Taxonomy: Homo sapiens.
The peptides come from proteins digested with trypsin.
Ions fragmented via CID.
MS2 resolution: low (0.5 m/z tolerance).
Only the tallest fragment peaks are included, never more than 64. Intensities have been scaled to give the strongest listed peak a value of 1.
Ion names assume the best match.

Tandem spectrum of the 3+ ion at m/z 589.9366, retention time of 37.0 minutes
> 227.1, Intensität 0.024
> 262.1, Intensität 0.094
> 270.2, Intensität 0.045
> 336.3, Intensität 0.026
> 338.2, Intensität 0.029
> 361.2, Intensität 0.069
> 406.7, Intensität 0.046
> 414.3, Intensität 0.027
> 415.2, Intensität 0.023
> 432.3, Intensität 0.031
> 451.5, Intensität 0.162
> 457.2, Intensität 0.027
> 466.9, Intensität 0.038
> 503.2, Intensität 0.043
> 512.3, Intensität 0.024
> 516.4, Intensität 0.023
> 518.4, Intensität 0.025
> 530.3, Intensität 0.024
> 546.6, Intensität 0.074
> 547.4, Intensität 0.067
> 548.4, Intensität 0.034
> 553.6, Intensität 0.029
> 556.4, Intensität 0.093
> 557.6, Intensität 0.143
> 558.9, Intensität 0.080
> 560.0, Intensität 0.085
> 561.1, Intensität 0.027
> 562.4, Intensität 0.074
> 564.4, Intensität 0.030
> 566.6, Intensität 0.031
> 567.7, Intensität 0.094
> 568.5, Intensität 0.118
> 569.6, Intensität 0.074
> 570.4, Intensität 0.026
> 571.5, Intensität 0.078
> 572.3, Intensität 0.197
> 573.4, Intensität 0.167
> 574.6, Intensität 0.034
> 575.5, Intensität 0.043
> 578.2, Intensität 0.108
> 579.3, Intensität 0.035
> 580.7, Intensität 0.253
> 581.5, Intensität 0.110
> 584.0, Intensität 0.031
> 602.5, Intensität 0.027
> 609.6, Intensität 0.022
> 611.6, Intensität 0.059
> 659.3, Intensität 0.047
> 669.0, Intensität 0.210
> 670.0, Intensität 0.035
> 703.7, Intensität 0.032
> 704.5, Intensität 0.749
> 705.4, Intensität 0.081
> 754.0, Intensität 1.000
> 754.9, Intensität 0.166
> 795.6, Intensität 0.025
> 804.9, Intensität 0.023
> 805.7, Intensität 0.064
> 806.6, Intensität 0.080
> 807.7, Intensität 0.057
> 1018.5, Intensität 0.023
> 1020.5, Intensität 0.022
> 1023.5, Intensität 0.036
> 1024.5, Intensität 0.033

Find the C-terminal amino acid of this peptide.
Residue: lysine (K).

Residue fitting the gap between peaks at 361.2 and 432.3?
The residue mass of alanine (A) is 71.0, which matches the gap of 71.1.

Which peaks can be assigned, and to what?
262.1,b2
361.2,b3
414.3,b4-H2O
432.3,b4
451.5,y1
547.4,b5
556.4,y12+++
580.7,y2
581.5,y2 iso1
611.6,y8++
669.0,y9++
704.5,y10++
754.0,y11++

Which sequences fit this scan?
1. TC(+57.02)VADESHAGC(+57.02)EK(+304.21), 0.99

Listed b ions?
b2, b3, b4 and b5.